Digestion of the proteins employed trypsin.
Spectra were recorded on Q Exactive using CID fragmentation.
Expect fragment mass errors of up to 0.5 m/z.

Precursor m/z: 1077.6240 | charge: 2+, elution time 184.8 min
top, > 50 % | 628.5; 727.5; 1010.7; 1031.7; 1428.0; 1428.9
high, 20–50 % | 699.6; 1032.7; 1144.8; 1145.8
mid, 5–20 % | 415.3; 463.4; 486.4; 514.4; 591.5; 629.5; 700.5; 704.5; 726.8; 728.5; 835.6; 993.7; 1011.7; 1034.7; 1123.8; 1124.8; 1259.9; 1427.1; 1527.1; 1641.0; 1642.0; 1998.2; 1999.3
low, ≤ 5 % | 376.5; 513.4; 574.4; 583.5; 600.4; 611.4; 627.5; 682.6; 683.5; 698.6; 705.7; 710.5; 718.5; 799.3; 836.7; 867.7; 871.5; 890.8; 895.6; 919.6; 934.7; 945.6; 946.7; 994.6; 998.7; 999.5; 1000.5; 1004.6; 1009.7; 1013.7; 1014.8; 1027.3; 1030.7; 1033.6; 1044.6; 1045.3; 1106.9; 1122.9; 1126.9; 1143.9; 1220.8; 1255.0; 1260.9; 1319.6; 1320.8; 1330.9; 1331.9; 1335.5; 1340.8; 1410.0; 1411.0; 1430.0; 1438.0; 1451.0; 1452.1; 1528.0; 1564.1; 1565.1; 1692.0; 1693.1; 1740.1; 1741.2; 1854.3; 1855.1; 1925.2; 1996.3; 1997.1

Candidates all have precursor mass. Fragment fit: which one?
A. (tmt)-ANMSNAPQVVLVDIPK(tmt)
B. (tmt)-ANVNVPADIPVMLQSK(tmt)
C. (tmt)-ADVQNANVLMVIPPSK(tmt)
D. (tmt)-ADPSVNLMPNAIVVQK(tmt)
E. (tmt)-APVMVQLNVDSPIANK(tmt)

B, which is (tmt)-ANVNVPADIPVMLQSK(tmt).

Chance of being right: 99%
Ion assignments: 376.5 y_1 | 415.3 b_2 | 463.4 y_2 | 486.4 a_3 | 514.4 b_3 | 591.5 y_3 | 600.4 a_4 | 611.4 b_4-NH3 | 628.5 b_4 | 629.5 b_4 isotope | 699.6 a_5 | 704.5 y_4 | 705.7 y_4 isotope | 710.5 b_5-NH3 | 727.5 b_5 | 728.5 b_5 isotope | 835.6 y_5 | 836.7 y_5 isotope | 895.6 b_7 | 993.7 b_8-NH3 | 994.6 b_8-NH3 isotope | 1010.7 b_8 | 1011.7 b_8 isotope | 1031.7 y_7 | 1032.7 y_7 isotope | 1106.9 b_9-NH3 | 1123.8 b_9 | 1124.8 b_9 isotope | 1144.8 y_8 | 1145.8 y_8 isotope | 1220.8 b_10 | 1259.9 y_9 | 1260.9 y_9 isotope | 1330.9 y_10 | 1331.9 y_10 isotope | 1410.0 y_11-H2O | 1428.0 y_11 | 1428.9 y_11 isotope | 1451.0 b_12 | 1452.1 b_12 isotope | 1527.1 y_12 | 1528.0 y_12 isotope | 1564.1 b_13 | 1565.1 b_13 isotope | 1641.0 y_13 | 1642.0 y_13 isotope | 1692.0 b_14 | 1693.1 b_14 isotope